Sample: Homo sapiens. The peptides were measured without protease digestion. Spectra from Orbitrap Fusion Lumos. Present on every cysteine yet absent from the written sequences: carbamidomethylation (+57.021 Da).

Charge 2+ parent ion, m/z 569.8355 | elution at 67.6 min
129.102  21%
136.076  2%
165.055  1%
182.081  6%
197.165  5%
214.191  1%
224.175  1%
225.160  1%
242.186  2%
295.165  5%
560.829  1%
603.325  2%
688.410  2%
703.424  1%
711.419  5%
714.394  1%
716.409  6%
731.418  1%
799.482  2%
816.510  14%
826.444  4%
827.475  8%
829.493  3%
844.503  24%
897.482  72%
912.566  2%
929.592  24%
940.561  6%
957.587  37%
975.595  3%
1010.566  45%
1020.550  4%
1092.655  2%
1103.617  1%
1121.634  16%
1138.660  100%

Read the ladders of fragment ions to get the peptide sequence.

The precursor ion (m/z 569.8355, charge 2+) has a neutral mass of 1137.656 Da.

y series from the C-terminal end, starting value H2O + H+ (19.018):
y1 182.081: +163.063 = Y
y2 295.165: +113.084 = L/I
y ion 711.419: +416.254 = a gap, left open
y ion 826.444: +115.025 = D
y ion 897.482: +71.038 = A
y ion 1010.566: +113.084 = L/I
Spacing between the final y ion and MH+: 128.10 = K

b series, N-terminal end first, starting from the mass of a proton (1.007):
b2 242.186: +241.179 = possibly K + L/I
b ion 731.418: +489.232 = a gap, left open
b ion 844.503: +113.085 = L/I
b ion 957.587: +113.084 = L/I
Gap between the last b ion and the whole peptide (MH+, less water): 163.07 = Y

The complement of y 711.419 lies 303.17 from b 731.418: possibly F + R

Putting the steps together: KLAD[303.17 Da]LLY. This is not a full sequence. L is written for L/I.

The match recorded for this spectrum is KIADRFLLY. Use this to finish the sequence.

303.17 = RF (calculated 303.170)
The whole peptide comes to 1137.655 Da, against 1137.656 measured.

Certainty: 0.99
Peak identities: 136.076: immonium Y; 182.081: y1; 214.191: a2; 224.175: b2-H2O; 225.160: b2-NH3; 242.186: b2; 295.165: y2; 560.829: precursor-H2O 2+; 703.424: a6; 711.419: y5; 714.394: b6-NH3; 731.418: b6; 816.510: a7; 826.444: y6; 827.475: b7-NH3; 844.503: b7; 897.482: y7; 929.592: a8; 940.561: b8-NH3; 957.587: b8; 1010.566: y8; 1138.660: precursor